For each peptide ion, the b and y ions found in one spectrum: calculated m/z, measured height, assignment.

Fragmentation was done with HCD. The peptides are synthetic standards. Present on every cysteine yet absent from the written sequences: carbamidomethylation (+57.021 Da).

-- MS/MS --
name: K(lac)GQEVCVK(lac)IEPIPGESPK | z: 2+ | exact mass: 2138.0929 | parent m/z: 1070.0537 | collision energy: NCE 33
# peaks
peak_mz = 147.113, y = 3, ion = y1+; peak_mz = 244.166, y = 11, ion = y2+;
peak_mz = 258.145, y = 6, ion = b2+; peak_mz = 331.198, y = 10, ion = y3+;
peak_mz = 386.203, y = 20, ion = b3+; peak_mz = 515.246, y = 15, ion = b4+;
peak_mz = 517.262, y = 3, ion = y5+; peak_mz = 614.314, y = 100, ion = y6+;
peak_mz = 727.398, y = 3, ion = y7+; peak_mz = 824.451, y = 30, ion = y8+;
peak_mz = 953.494, y = 15, ion = y9+; peak_mz = 1066.578, y = 12, ion = y10+;
peak_mz = 1266.694, y = 16, ion = y11+; peak_mz = 1365.762, y = 7, ion = y12+

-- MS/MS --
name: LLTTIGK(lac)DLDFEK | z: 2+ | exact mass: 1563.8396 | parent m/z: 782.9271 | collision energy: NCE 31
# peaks
peak_mz = 147.113, y = 16, ion = y1+; peak_mz = 227.175, y = 90, ion = b2+;
peak_mz = 276.155, y = 19, ion = y2+; peak_mz = 328.223, y = 2, ion = b3+;
peak_mz = 423.224, y = 21, ion = y3+; peak_mz = 429.271, y = 32, ion = b4+;
peak_mz = 538.251, y = 11, ion = y4+; peak_mz = 651.335, y = 27, ion = y5+;
peak_mz = 766.362, y = 17, ion = y6+; peak_mz = 799.492, y = 4, ion = b7+;
peak_mz = 966.478, y = 7, ion = y7+; peak_mz = 1023.499, y = 100, ion = y8+;
peak_mz = 1142.630, y = 4, ion = b10+; peak_mz = 1237.631, y = 33, ion = y10+;
peak_mz = 1338.679, y = 18, ion = y11+; peak_mz = 1451.763, y = 7, ion = y12+

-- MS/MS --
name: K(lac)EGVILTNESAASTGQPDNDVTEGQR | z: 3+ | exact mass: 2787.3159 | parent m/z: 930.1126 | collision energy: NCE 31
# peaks
peak_mz = 175.119, y = 7, ion = y1+; peak_mz = 245.124, y = 2, ion = y4++;
peak_mz = 295.648, y = 1, ion = y5++; peak_mz = 303.178, y = 2, ion = y2+;
peak_mz = 330.166, y = 13, ion = b2+; peak_mz = 356.716, y = 1, ion = b6++;
peak_mz = 360.199, y = 21, ion = y3+; peak_mz = 387.187, y = 9, ion = b3+;
peak_mz = 407.239, y = 1, ion = b7++; peak_mz = 464.261, y = 1, ion = b8++;
peak_mz = 486.256, y = 18, ion = b4+; peak_mz = 489.242, y = 7, ion = y4+;
peak_mz = 528.782, y = 10, ion = b9++; peak_mz = 565.757, y = 39, ion = y10++;
peak_mz = 572.298, y = 7, ion = b10++; peak_mz = 590.289, y = 27, ion = y5+;
peak_mz = 599.340, y = 24, ion = b5+; peak_mz = 607.817, y = 3, ion = b11++;
peak_mz = 629.787, y = 1, ion = y11++; peak_mz = 643.335, y = 2, ion = b12++;
peak_mz = 658.297, y = 1, ion = y12++; peak_mz = 686.851, y = 1, ion = b13++;
peak_mz = 689.358, y = 9, ion = y6+; peak_mz = 712.424, y = 13, ion = b6+;
peak_mz = 765.886, y = 1, ion = b15++; peak_mz = 804.385, y = 6, ion = y7+;
peak_mz = 813.472, y = 6, ion = b7+; peak_mz = 918.428, y = 15, ion = y8+;
peak_mz = 927.515, y = 4, ion = b8+; peak_mz = 931.412, y = 6, ion = y18++;
peak_mz = 992.977, y = 1, ion = b19++; peak_mz = 1033.454, y = 8, ion = y9+;
peak_mz = 1056.557, y = 4, ion = b9+; peak_mz = 1095.499, y = 1, ion = y21++;
peak_mz = 1130.507, y = 100, ion = y10+; peak_mz = 1143.589, y = 4, ion = b10+;
peak_mz = 1214.626, y = 4, ion = b11+; peak_mz = 1258.566, y = 3, ion = y11+;
peak_mz = 1285.663, y = 2, ion = b12+; peak_mz = 1294.607, y = 1, ion = y25++;
peak_mz = 1315.587, y = 14, ion = y12+; peak_mz = 1372.695, y = 1, ion = b13+;
peak_mz = 1416.635, y = 4, ion = y13+; peak_mz = 1503.667, y = 4, ion = y14+;
peak_mz = 1530.765, y = 1, ion = b15+; peak_mz = 1574.704, y = 1, ion = y15+;
peak_mz = 1645.741, y = 1, ion = y16+; peak_mz = 1658.823, y = 1, ion = b16+;
peak_mz = 1732.773, y = 1, ion = y17+

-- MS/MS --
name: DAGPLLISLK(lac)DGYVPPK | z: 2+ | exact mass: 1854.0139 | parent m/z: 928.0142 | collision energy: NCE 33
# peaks
peak_mz = 147.113, y = 4, ion = y1+; peak_mz = 187.071, y = 2, ion = b2+;
peak_mz = 244.093, y = 2, ion = b3+; peak_mz = 244.166, y = 18, ion = y2+;
peak_mz = 341.146, y = 5, ion = b4+; peak_mz = 341.218, y = 100, ion = y3+;
peak_mz = 440.287, y = 6, ion = y4+; peak_mz = 454.230, y = 11, ion = b5+;
peak_mz = 567.314, y = 13, ion = b6+; peak_mz = 603.350, y = 1, ion = y5+;
peak_mz = 660.372, y = 6, ion = y6+; peak_mz = 680.398, y = 3, ion = b7+;
peak_mz = 767.430, y = 1, ion = b8+; peak_mz = 775.398, y = 4, ion = y7+;
peak_mz = 880.514, y = 1, ion = b9+; peak_mz = 975.515, y = 7, ion = y8+;
peak_mz = 1080.630, y = 1, ion = b10+; peak_mz = 1088.599, y = 5, ion = y9+;
peak_mz = 1175.631, y = 26, ion = y10+; peak_mz = 1252.678, y = 1, ion = b12+;
peak_mz = 1288.715, y = 22, ion = y11+; peak_mz = 1401.799, y = 6, ion = y12+;
peak_mz = 1415.742, y = 1, ion = b13+; peak_mz = 1514.883, y = 1, ion = y13+;
peak_mz = 1611.936, y = 1, ion = y14+

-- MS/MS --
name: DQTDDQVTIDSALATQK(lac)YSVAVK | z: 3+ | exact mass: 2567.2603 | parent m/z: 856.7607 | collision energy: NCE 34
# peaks
peak_mz = 147.113, y = 65, ion = y1+; peak_mz = 244.093, y = 100, ion = b2+;
peak_mz = 246.181, y = 25, ion = y2+; peak_mz = 317.218, y = 46, ion = y3+;
peak_mz = 345.140, y = 14, ion = b3+; peak_mz = 416.287, y = 21, ion = y4+;
peak_mz = 460.167, y = 24, ion = b4+; peak_mz = 503.319, y = 41, ion = y5+;
peak_mz = 575.194, y = 7, ion = b5+; peak_mz = 666.382, y = 51, ion = y6+;
peak_mz = 703.253, y = 19, ion = b6+; peak_mz = 802.321, y = 35, ion = b7+;
peak_mz = 866.498, y = 40, ion = y7+; peak_mz = 903.369, y = 13, ion = b8+;
peak_mz = 994.557, y = 14, ion = y8+; peak_mz = 1016.453, y = 9, ion = b9+;
peak_mz = 1095.604, y = 61, ion = y9+; peak_mz = 1166.642, y = 51, ion = y10+;
peak_mz = 1279.726, y = 17, ion = y11+; peak_mz = 1437.795, y = 7, ion = y13+;
peak_mz = 1552.822, y = 8, ion = y14+

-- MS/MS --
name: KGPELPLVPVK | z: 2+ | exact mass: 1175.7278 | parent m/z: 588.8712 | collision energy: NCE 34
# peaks
peak_mz = 147.113, y = 45, ion = y1+; peak_mz = 186.124, y = 4, ion = b2+;
peak_mz = 246.181, y = 12, ion = y2+; peak_mz = 311.682, y = 4, ion = b6++;
peak_mz = 343.234, y = 100, ion = y3+; peak_mz = 412.219, y = 4, ion = b4+;
peak_mz = 417.758, y = 3, ion = b8++; peak_mz = 442.302, y = 6, ion = y4+;
peak_mz = 466.284, y = 2, ion = b9++; peak_mz = 496.313, y = 13, ion = y9++;
peak_mz = 525.303, y = 19, ion = b5+; peak_mz = 622.356, y = 3, ion = b6+;
peak_mz = 652.439, y = 31, ion = y6+; peak_mz = 735.440, y = 34, ion = b7+;
peak_mz = 765.523, y = 12, ion = y7+; peak_mz = 834.508, y = 98, ion = b8+;
peak_mz = 894.566, y = 5, ion = y8+; peak_mz = 931.561, y = 3, ion = b9+;
peak_mz = 991.619, y = 8, ion = y9+; peak_mz = 1030.630, y = 11, ion = b10+;
peak_mz = 1048.640, y = 23, ion = y10+

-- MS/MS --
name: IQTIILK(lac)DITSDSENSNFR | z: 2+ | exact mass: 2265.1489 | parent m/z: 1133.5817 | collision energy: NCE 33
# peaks
peak_mz = 175.119, y = 25, ion = y1+; peak_mz = 242.150, y = 66, ion = b2+;
peak_mz = 322.187, y = 13, ion = y2+; peak_mz = 343.198, y = 74, ion = b3+;
peak_mz = 436.230, y = 6, ion = y3+; peak_mz = 456.282, y = 42, ion = b4+;
peak_mz = 523.262, y = 10, ion = y4+; peak_mz = 569.366, y = 18, ion = b5+;
peak_mz = 637.305, y = 22, ion = y5+; peak_mz = 682.450, y = 6, ion = b6+;
peak_mz = 766.348, y = 6, ion = y6+; peak_mz = 853.380, y = 76, ion = y7+;
peak_mz = 968.407, y = 24, ion = y8+; peak_mz = 997.593, y = 3, ion = b8+;
peak_mz = 1055.439, y = 49, ion = y9+; peak_mz = 1156.487, y = 81, ion = y10+;
peak_mz = 1269.571, y = 55, ion = y11+; peak_mz = 1384.598, y = 100, ion = y12+;
peak_mz = 1584.714, y = 69, ion = y13+; peak_mz = 1697.798, y = 58, ion = y14+;
peak_mz = 1810.882, y = 26, ion = y15+; peak_mz = 1923.966, y = 4, ion = y16+

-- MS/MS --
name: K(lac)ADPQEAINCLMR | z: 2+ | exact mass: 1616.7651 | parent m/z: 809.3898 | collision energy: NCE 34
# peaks
peak_mz = 175.119, y = 47, ion = y1+; peak_mz = 272.160, y = 42, ion = b2+;
peak_mz = 306.159, y = 11, ion = y2+; peak_mz = 387.187, y = 100, ion = b3+;
peak_mz = 419.243, y = 7, ion = y3+; peak_mz = 741.341, y = 6, ion = b6+;
peak_mz = 812.378, y = 6, ion = b7+; peak_mz = 1006.481, y = 4, ion = y8+

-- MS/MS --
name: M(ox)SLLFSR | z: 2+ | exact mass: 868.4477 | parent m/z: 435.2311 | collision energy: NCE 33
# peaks
peak_mz = 175.119, y = 44, ion = y1+; peak_mz = 235.075, y = 23, ion = b2+;
peak_mz = 262.151, y = 1, ion = y2+; peak_mz = 348.159, y = 3, ion = b3+;
peak_mz = 522.303, y = 50, ion = y4+; peak_mz = 635.388, y = 100, ion = y5+;
peak_mz = 722.420, y = 2, ion = y6+

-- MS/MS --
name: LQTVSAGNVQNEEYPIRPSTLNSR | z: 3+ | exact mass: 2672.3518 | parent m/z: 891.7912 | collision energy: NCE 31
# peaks
peak_mz = 175.119, y = 36, ion = y1+; peak_mz = 242.150, y = 94, ion = b2+;
peak_mz = 262.151, y = 2, ion = y2+; peak_mz = 339.182, y = 8, ion = y6++;
peak_mz = 343.198, y = 48, ion = b3+; peak_mz = 442.266, y = 1, ion = b4+;
peak_mz = 465.759, y = 1, ion = y8++; peak_mz = 529.298, y = 5, ion = b5+;
peak_mz = 570.828, y = 10, ion = y10++; peak_mz = 600.335, y = 8, ion = b6+;
peak_mz = 652.359, y = 8, ion = y11++; peak_mz = 677.358, y = 1, ion = y6+;
peak_mz = 716.881, y = 9, ion = y12++; peak_mz = 774.410, y = 15, ion = y7+;
peak_mz = 781.402, y = 9, ion = y13++; peak_mz = 838.424, y = 26, ion = y14++;
peak_mz = 870.468, y = 2, ion = b9+; peak_mz = 902.453, y = 26, ion = y15++;
peak_mz = 950.482, y = 1, ion = b17++; peak_mz = 951.987, y = 4, ion = y16++;
peak_mz = 998.527, y = 1, ion = b10+; peak_mz = 1009.008, y = 20, ion = y17++;
peak_mz = 1037.519, y = 62, ion = y18++; peak_mz = 1042.524, y = 12, ion = b19++;
peak_mz = 1073.038, y = 43, ion = y19++; peak_mz = 1116.554, y = 100, ion = y20++;
peak_mz = 1166.088, y = 27, ion = y21++; peak_mz = 1216.612, y = 62, ion = y22++;
peak_mz = 1241.612, y = 1, ion = b12+; peak_mz = 1303.712, y = 4, ion = y11+

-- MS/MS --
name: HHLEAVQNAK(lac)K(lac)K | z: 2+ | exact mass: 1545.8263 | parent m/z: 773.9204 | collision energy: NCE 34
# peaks
peak_mz = 147.113, y = 17, ion = y1+; peak_mz = 275.125, y = 100, ion = b2+;
peak_mz = 347.229, y = 42, ion = y2+; peak_mz = 388.209, y = 11, ion = b3+;
peak_mz = 517.252, y = 16, ion = b4+; peak_mz = 547.345, y = 29, ion = y3+;
peak_mz = 618.382, y = 13, ion = y4+; peak_mz = 687.357, y = 15, ion = b6+;
peak_mz = 705.391, y = 39, ion = y11++; peak_mz = 732.425, y = 19, ion = y5+;
peak_mz = 860.484, y = 16, ion = y6+; peak_mz = 959.552, y = 17, ion = y7+;
peak_mz = 1000.496, y = 14, ion = b9+; peak_mz = 1030.589, y = 22, ion = y8+;
peak_mz = 1159.632, y = 46, ion = y9+; peak_mz = 1200.612, y = 22, ion = b10+;
peak_mz = 1272.716, y = 81, ion = y10+